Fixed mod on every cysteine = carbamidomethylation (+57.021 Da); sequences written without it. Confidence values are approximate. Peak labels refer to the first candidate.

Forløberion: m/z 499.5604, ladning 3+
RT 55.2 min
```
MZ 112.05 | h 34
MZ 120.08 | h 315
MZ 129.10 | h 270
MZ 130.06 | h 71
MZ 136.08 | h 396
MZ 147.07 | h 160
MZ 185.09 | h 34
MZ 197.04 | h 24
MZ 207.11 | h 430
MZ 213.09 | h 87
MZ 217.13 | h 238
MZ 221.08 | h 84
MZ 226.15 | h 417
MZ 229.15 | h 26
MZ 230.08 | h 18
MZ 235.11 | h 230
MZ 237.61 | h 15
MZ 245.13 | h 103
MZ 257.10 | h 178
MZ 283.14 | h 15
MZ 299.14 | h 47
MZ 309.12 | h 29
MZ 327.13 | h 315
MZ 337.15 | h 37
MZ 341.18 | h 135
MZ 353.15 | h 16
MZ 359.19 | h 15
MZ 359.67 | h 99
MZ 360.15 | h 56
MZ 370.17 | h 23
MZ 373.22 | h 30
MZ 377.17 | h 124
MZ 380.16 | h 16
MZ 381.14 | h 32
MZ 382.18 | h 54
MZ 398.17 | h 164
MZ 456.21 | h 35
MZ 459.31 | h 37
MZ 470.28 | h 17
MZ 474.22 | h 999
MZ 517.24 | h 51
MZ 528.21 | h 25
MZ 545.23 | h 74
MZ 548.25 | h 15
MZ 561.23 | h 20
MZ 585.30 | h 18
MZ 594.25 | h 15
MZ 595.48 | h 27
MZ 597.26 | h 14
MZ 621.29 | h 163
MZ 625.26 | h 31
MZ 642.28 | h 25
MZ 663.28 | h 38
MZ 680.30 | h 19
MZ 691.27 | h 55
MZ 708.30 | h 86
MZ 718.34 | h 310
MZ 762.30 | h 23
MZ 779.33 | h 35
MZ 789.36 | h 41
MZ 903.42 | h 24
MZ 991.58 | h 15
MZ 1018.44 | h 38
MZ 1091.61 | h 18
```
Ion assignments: 120.08 [immonium F] | 136.08 [immonium Y] | 185.09 [int PD-CO] | 207.11 [a2] | 213.09 [int PD] | 217.13 [int FP-CO] | 226.15 [int PK] | 230.08 [int DN] | 235.11 [b2] | 237.61 [y4²⁺] | 245.13 [int FP] | 283.14 [int NAP] | 327.13 [int PDN] | 341.18 [int PKD] | 359.67 [y6²⁺] | 360.15 [int FPD] | 373.22 [int FPK] | 377.17 [y3] | 382.18 [b3] | 398.17 [int PDNA] | 456.21 [y4-H2O] | 470.28 [int PFPK] | 474.22 [y4] | 585.30 [int PFPKD] | 594.25 [b5] | 621.29 [y5] | 642.28 [int PDNAPF] | 680.30 [a6] | 691.27 [b6-NH3] | 708.30 [b6] | 718.34 [y6] | 762.30 [b7-NH3] | 779.33 [b7] | 903.42 [y8] | 1018.44 [y9]
Candidate: AYFPDNAPFPKDD
P(correct): 99%
Formula: C70H93N15O22
Calculated monoisotopic mass: 1495.6620 Da
Error: -1.7 ppm
Intensity explained: 78%
Bond coverage: 9 of 12
Species: Sordaria macrospora
Observed mass: 1495.659 Da
Stretches of unproven order: A1-Y2, K11-D13

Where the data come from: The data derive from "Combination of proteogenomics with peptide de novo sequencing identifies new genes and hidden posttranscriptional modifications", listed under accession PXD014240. Organism(s): Sordaria macrospora. Sample conditions: strain: R19027 (wild type); genotype: wild type; genome: PRJNA391581; material: mycelium; time: 7 days; medium: BMM liquid medium; method: trypsin digestion, pH 8. Peptides were generated by digestion with trypsin.